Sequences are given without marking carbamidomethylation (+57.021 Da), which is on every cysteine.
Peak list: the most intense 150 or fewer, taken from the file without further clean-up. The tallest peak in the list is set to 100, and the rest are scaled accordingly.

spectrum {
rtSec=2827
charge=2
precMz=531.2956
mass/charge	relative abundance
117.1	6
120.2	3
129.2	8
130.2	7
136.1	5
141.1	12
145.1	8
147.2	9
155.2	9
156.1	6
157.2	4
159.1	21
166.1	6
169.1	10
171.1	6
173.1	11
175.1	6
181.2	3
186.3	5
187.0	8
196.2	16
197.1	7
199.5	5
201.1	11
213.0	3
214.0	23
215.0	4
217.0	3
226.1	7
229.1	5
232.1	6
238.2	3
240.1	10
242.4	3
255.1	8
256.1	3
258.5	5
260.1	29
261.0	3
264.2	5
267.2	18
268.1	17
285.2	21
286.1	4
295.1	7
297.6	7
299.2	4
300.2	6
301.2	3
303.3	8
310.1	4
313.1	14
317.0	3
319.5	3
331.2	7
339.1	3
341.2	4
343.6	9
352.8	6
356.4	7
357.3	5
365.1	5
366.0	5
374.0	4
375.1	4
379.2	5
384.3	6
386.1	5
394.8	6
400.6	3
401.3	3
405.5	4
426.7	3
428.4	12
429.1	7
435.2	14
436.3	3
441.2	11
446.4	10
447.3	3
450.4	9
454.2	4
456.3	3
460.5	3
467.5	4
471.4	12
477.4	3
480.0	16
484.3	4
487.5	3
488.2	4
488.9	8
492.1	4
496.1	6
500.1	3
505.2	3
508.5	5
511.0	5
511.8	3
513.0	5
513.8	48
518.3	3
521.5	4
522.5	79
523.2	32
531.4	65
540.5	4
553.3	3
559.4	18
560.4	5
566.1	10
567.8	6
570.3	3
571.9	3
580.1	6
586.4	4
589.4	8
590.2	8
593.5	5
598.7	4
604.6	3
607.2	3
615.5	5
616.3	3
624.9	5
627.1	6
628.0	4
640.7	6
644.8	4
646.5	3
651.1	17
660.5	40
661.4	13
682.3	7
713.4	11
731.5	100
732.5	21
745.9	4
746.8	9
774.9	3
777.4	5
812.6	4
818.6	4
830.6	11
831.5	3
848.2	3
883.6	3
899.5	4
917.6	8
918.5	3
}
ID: GSSVATLADLK 0.99
Modifications: none | Calculated monoisotopic mass: 1060.5764 Da | Mass error: +0.2 ppm | Share of listed intensity explained: 36% | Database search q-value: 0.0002 | Species: Methylorubrum extorquens
Fragment ions: 147.2 y1, 260.1 y2, 446.4 y4, 559.4 y5, 660.5 y6, 731.5 y7, 830.6 y8, 917.6 y9, 145.1 b2, 232.1 b3, 331.2 b4, 129.2 y1-H2O, 713.4 y7-H2O, 214.0 b3-H2O, 313.1 b4-H2O, 384.3 b5-H2O, 117.1 a2, 522.5 precursor-H2O^2, 523.2 precursor-NH3^2, 447.3 y4 isotope, 560.4 y5 isotope, 661.4 y6 isotope, 732.5 y7 isotope, 831.5 y8 isotope, 918.5 y9 isotope

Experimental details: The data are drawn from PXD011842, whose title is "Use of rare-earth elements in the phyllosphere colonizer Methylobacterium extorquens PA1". The sample was sourced from Methylorubrum extorquens PA1. The protease here was trypsin. Data were collected with HCD fragmentation on Orbitrap Fusion. Fragment masses are of low resolution, good to about 0.5 m/z.